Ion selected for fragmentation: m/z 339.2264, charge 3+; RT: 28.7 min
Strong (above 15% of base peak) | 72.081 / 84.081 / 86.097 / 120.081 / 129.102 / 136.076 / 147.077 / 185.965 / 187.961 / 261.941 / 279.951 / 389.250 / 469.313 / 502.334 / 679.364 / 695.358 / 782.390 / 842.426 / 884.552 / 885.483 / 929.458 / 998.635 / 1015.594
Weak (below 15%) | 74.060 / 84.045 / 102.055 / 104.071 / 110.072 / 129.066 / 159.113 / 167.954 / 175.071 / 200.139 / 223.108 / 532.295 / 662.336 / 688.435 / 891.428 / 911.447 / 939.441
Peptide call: KAKSVIRTL - 0.99
PTMs: none
Formula: C45H86N14O12
Mass error: +2.4 ppm
Share of listed intensity explained: 22%
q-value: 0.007
Protein: Protein Hook homolog 3 (HOOK3, Q86VS8)
Measured neutral mass: 1014.657 Da
Peak labels: Imm-L/I 86.097; Imm-K-NH3 84.081; y4 502.334; Imm-V 72.081; y3 389.250; y6 688.435; Imm-T 74.060; b2 200.139

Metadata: Species listed for the study: Homo sapiens and Human immunodeficiency virus 1. Recorded for this sample: strain: CD4.221-C*12:02; material: B lymphoblastoid cells; treatment: HIV-1 NL4-3 PolV472A infection; genotype: virus Pol V472A mutant; time: 3 days post infection; extract: HLA class I peptides (W6/32 immunoprecipitation); fraction: even fraction pool. The analysis was done without digesting the sample with a protease. Instrument: Q Exactive HF.